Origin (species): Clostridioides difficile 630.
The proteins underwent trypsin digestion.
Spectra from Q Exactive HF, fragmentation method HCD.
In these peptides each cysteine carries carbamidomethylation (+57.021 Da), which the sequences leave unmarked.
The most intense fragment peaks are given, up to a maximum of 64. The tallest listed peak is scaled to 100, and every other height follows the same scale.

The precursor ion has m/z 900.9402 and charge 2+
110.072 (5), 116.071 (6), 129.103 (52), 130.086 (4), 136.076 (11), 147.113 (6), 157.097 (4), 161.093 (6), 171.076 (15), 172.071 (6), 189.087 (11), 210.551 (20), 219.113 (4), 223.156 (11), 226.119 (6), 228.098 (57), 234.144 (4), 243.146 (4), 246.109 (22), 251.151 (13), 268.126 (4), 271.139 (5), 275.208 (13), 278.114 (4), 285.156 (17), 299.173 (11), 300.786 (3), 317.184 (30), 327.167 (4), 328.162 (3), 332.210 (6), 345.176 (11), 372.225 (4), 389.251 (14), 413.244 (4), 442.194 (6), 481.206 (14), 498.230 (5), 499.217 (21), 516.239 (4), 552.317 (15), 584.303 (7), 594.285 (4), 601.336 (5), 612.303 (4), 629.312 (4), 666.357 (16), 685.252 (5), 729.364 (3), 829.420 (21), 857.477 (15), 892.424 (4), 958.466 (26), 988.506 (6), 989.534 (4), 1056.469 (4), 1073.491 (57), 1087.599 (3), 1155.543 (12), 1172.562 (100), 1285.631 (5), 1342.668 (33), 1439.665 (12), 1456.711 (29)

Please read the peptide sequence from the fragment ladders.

With a charge of 2+, the precursor at m/z 900.9402 amounts to 1799.866 Da as a neutral molecule.

y series (read from the C-terminus; start 19.018, water plus a proton):
y1 147.113: +128.095 = K
y2 275.208: +128.095 = K
y3 389.251: +114.043 = N
y4 552.317: +163.066 = Y
y5 666.357: +114.040 = N
y6 829.420: +163.063 = Y
y7 958.466: +129.046 = E
y8 1073.491: +115.025 = D
y9 1172.562: +99.071 = V
y11 1342.668: +170.106 = a gap, perhaps A + V, or G + L/I
y12 1456.711: +114.043 = N
From the final y ion to the full peptide (MH+): 344.16 = an unassigned stretch

b series read N-terminus first; origin at a proton (1.007):
b2 189.087: +188.080 = a gap, perhaps G + M, or S + T
b3 246.109: +57.022 = G
b4 345.176: +99.067 = V
b6 516.239: +171.063 = a gap, perhaps G + N

Across the two ladders, b 516.239 to the complement of y 1342.668: 57.03 = G
Across the two ladders, b 516.239 to the complement of y 1172.562: 113.08 = L/I

Putting the steps together: [188.080]GVNGLVDEYNYNKK. This is not a full sequence. Read L as L or I.

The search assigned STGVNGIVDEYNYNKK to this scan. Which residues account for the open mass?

188.080 Da is ST, whose residues add up to 188.080.
Total: 1799.869 Da calculated, 1799.866 Da from the precursor.

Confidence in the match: confident, 99%
Peak identities:
- y1-H2O, 129.103
- y1-NH3, 130.086
- Y immonium, 136.076
- y1, 147.113
- int. GV, 157.097
- a2, 161.093
- b2-H2O, 171.076
- int. NG, 172.071
- b2, 189.087
- b3-H2O, 228.098
- int. NK, 243.146
- b3, 246.109
- int. GVN, 271.139
- y2, 275.208
- int. YN, 278.114
- int. NGI, 285.156
- a4, 317.184
- b4-H2O, 327.167
- int. GVNG, 328.162
- b4, 345.176
- y3-NH3, 372.225
- y3, 389.251
- b5-NH3, 442.194
- b6-H2O, 498.230
- b6-NH3, 499.217
- b6, 516.239
- y4, 552.317
- b7-NH3, 612.303
- y5, 666.357
- y6, 829.420
- precursor-NH3^2, 892.424
- y7, 958.466
- y8-NH3, 1056.469
- y8, 1073.491
- y9-NH3, 1155.543
- y9, 1172.562
- y11, 1342.668
- y12, 1456.711